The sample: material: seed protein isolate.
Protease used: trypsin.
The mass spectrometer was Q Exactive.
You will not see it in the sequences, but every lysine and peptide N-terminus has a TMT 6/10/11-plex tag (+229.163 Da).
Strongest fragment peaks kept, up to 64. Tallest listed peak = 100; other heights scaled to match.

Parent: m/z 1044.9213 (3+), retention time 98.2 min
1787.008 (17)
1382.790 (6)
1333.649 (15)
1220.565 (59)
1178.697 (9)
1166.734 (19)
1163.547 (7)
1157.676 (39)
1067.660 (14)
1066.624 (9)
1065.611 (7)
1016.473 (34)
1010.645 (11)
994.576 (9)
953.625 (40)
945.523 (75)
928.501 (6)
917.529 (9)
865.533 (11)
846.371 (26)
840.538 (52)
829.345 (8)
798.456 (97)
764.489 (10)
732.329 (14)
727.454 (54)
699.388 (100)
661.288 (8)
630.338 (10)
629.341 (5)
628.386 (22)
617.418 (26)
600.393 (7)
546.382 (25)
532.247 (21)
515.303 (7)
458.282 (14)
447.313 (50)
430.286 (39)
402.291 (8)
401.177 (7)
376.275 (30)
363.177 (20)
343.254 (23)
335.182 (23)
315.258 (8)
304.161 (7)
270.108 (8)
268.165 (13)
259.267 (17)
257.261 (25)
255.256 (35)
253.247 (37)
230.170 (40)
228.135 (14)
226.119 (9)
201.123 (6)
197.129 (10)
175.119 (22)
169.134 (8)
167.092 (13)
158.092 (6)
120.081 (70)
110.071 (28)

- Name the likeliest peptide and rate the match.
  LDGLVIIGGVTSNTDAAQLAETFAVAK
Confidence: 99%

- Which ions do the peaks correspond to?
  imm(F) 120.081; int. IGG 228.135; whole tag 230.170; a1+ 315.258; b1+ 343.254; y1+ 376.275; a2+ 430.286; y2+ 447.313; b2+ 458.282; b3+ 515.303; y3+ 546.382; y4-NH3+ 600.393; y4+ 617.418; b4+ 628.386; b5+ 727.454; y5+ 764.489; b6+ 840.538; y6+ 865.533; b7+ 953.625; y7+ 994.576; b8+ 1010.645; y8+ 1065.611; b9+ 1067.660; b10+ 1166.734; y9+ 1178.697

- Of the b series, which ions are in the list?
  b1, b2, b3, b4, b5, b6, b7, b8, b9 and b10.

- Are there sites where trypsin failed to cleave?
  No, none.

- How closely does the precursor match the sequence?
  The computed m/z is 1044.9234; the error is therefore -2.0 ppm.

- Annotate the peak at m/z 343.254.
  m/z 343.254, ion b1+, the first residue (L), charge 1+.